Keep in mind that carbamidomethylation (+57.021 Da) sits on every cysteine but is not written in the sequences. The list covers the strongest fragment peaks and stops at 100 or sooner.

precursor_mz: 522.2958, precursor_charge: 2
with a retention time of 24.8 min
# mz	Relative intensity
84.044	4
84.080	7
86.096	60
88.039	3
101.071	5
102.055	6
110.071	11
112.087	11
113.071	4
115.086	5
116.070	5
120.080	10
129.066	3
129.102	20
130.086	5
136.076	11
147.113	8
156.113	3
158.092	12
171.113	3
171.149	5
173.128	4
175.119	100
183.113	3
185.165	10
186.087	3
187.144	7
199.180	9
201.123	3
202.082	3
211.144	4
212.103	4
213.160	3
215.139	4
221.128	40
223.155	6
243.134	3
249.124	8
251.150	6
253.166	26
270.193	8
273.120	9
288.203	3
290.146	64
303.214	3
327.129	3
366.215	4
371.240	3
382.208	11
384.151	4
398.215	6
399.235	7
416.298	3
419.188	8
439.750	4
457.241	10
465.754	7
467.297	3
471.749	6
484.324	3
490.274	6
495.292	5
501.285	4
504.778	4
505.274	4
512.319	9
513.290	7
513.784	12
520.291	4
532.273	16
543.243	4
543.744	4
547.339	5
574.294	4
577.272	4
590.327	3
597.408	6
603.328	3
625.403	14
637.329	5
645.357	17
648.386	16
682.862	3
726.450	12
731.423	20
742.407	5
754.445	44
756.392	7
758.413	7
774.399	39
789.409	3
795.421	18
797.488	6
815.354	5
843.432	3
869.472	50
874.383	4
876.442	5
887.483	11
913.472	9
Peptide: LREIIEDR - high
Molecular formula: C44H78N14O15 | Intensity explained: 59% | Cleavages seen: 7 of 7 | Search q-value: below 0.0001 | Order taken from the database: none
Labelled peaks: {"175.12": "y1", "290.15": "y2", "86.10": "immonium L/I", "869.47": "b7", "754.45": "b6", "774.40": "y6", "253.17": "b2-NH3", "645.36": "y5", "532.27": "y4", "625.40": "b5", "726.45": "a6", "513.78": "prec-NH3++", "158.09": "y1-NH3", "382.21": "b3-NH3", "112.09": "immonium R-NH3", "457.24": "y7-NH3++", "913.47": "y7-NH3", "273.12": "y2-NH3", "512.32": "b4", "270.19": "b2", "419.19": "y3", "756.39": "y6-H2O", "513.29": "prec-H2O++", "465.75": "y7++", "399.24": "b3", "102.06": "immonium E", "597.41": "a5", "495.29": "b4-NH3", "215.14": "EI-CO internal", "84.04": "immonium E-H2O", "243.13": "EI internal", "484.32": "a4", "88.04": "immonium D", "371.24": "a3"}
Probably mixed in: TFM[Oxidation]TMIRK, 2+, precursor 522.27. Ions: y1 147.11, b2 249.12, y2 303.21, y3 416.30, y4 547.34, y5 648.39, y6 795.42

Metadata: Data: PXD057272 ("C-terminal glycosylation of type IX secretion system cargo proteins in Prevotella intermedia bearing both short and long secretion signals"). The biological source of the sample is Prevotella intermedia ATCC 25611 = DSM 20706. Sample conditions: strain: ATCC 25611; medium: brain-heart infusion and tryptic soy broth with hemin, vitamin K and cysteine; time: 24 h growth. Peptides were produced with trypsin as the protease. Tandem mass spectra were obtained on Orbitrap Fusion Lumos.